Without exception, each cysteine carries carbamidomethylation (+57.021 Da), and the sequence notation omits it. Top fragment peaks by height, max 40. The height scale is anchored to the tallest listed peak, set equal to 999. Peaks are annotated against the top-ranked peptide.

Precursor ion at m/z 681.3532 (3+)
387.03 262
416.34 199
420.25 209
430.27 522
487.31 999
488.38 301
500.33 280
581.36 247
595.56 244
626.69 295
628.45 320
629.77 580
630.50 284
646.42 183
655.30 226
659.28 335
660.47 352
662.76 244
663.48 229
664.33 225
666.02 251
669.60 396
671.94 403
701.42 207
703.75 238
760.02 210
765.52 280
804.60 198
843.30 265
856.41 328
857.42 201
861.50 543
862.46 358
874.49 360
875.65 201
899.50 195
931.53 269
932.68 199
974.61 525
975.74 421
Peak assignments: y3 416.34; y10^2 581.36; y15^3 595.56; y5 628.45; y11^2 629.77; y12^2 703.75; y13^2 760.02; b14-H2O^2 804.60
Possible peptides: {"EQHKLFPPSADYPDLRK as its M+1 isotope": "65%"}
Neutral mass: 2041.038 Da (M+1 peak)

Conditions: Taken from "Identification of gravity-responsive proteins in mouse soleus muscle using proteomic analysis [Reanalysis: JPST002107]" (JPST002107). The sample was prepared from Mus musculus. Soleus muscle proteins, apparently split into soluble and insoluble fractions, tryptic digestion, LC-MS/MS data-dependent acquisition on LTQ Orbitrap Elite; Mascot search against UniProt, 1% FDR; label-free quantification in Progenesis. Proteins were subjected to digestion with trypsin. Which instrument and fragmentation? LTQ Orbitrap Elite and CID. The fragment scans are low resolution (about ±0.5 m/z).